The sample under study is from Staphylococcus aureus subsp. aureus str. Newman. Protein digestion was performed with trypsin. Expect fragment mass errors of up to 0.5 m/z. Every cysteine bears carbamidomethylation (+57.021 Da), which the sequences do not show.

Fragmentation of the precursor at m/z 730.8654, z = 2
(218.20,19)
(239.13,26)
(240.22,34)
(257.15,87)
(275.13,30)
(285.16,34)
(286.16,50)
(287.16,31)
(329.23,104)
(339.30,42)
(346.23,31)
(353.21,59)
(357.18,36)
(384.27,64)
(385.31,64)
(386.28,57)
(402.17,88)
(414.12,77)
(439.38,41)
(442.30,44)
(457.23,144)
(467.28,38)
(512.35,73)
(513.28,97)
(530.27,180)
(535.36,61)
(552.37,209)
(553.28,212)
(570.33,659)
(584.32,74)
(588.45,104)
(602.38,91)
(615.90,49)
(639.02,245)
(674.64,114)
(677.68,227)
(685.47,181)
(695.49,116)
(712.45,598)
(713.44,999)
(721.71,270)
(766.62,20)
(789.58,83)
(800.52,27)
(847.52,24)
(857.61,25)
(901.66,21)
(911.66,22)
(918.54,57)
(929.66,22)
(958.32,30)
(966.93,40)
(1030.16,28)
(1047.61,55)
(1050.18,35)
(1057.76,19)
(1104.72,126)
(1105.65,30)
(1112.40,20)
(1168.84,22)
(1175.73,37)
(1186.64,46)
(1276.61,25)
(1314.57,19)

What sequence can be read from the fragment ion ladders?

The precursor has m/z 730.8654 and charge 2+, which gives a neutral mass of 1459.716 Da.

Beginning at water plus a proton (19.018), read the y ions from the C-terminus:
y2 218.20: +199.18 = a gap consistent with A + K/Q
y3 275.13: +56.93 = G
y ion 789.58: +514.45 = residues not identified by this step
y ion 918.54: +128.96 = E
y ion 1047.61: +129.07 = E
y ion 1104.72: +57.11 = G
y ion 1175.73: +71.01 = A
y ion 1276.61: +100.88 = T
From the end of the y ladder to the whole peptide (MH+): 184.11 = a gap consistent with A + L/I, or P + S

b ladder as read from the N-terminus, with a proton (1.007) as the base:
b ion 286.16: +285.15 = a gap consistent with E + R, or V + W
b ion 357.18: +71.02 = A
b ion 800.52: +443.34 = residues not identified by this step
b ion 929.66: +129.14 = E
b ion 1057.76: +128.10 = K/Q
b ion 1186.64: +128.88 = E
Step from the final b ion to the whole peptide (MH+ - H2O): 256.07 = a mass that would fit K/Q + K/Q

From b 800.52, y 789.58 and the neutral mass: 128.37 = K/Q

These steps get as far as [gap 184.11]TAGEE(K/Q)E(K/Q)EG[gap 199.18], leaving the gaps open.

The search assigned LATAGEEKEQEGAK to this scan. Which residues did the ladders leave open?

The gap of 184.11 is LA, calculated 184.121.
The gap of 199.18 is AK, calculated 199.132.
The whole peptide comes to 1459.715 Da, against 1459.716 measured.

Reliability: very strong, 99%
Marked peaks: 218.20 = y2, 275.13 = y3, 789.58 = y7, 918.54 = y8, 1047.61 = y9, 1104.72 = y10, 1175.73 = y11, 588.45 = y11++, 1276.61 = y12, 639.02 = y12++, 674.64 = y13++, 286.16 = b3, 357.18 = b4, 800.52 = b8, 929.66 = b9, 1057.76 = b10, 1186.64 = b11, 257.15 = y3-H2O, 339.30 = b4-H2O, 911.66 = b9-H2O, 1168.84 = b11-H2O, 329.23 = a4, 721.71 = precursor-H2O++, 1105.65 = y10 isotope